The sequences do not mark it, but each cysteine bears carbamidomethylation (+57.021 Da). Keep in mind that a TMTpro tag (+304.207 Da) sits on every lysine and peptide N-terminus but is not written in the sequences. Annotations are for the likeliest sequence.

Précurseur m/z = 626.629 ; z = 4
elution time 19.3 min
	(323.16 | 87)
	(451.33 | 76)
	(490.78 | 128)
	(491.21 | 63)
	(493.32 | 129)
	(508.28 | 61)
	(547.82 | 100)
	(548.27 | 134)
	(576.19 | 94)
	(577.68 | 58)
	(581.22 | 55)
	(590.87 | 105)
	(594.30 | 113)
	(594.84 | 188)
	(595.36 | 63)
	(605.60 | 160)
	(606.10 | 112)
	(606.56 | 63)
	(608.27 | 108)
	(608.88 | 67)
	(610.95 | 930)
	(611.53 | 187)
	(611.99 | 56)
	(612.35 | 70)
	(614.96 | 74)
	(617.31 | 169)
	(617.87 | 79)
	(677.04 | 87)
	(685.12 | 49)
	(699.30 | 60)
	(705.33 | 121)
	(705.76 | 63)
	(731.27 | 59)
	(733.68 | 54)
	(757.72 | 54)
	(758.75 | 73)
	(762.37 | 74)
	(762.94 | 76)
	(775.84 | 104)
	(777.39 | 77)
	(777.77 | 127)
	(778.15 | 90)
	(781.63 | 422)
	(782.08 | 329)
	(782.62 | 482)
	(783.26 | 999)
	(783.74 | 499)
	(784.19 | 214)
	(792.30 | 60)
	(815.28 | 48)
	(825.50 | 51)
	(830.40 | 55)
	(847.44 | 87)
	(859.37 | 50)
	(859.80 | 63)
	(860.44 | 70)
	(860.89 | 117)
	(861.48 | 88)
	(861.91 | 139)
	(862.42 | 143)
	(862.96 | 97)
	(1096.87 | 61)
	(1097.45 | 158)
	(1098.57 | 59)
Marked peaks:
y3^2+	490.78
b7^2+	705.33
y4^2+	547.82
b5^2+	576.19
y6^2+	677.04
y1	451.33
b8^2+	762.37
Likeliest peptide: SQAQKEENPKK - 0.90
PTMs: only the fixed ones; Elemental formula: C85[13C]28H191N21[15N]8O32; Intensity explained: 8%; Source protein: Protein POLR1D, isoform 2 (POLR1D, P0DPB5); Taxon: Homo sapiens

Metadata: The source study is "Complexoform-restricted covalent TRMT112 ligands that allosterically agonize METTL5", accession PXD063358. Species sampled: Homo sapiens. The sample: strain: Ramos; material: cells; extract: streptavidin enrichment of probe-labelled proteins (protein-directed ABPP); method: TMT multiplex, MS3, Orbitrap; multiplexed conditions: DMSO or competitors FWG-1A, FWG-1B, FWG-2A, FWG-2B (50 µM, 3 h) followed by alkyne probes FWG-3A, FWG-3B, FWG-4A, FWG-4B (10 µM, 1 h); fraction: 08. Proteins were subjected to digestion with trypsin. Precursors were fragmented using CID. Fragment tolerance: 0.5 m/z.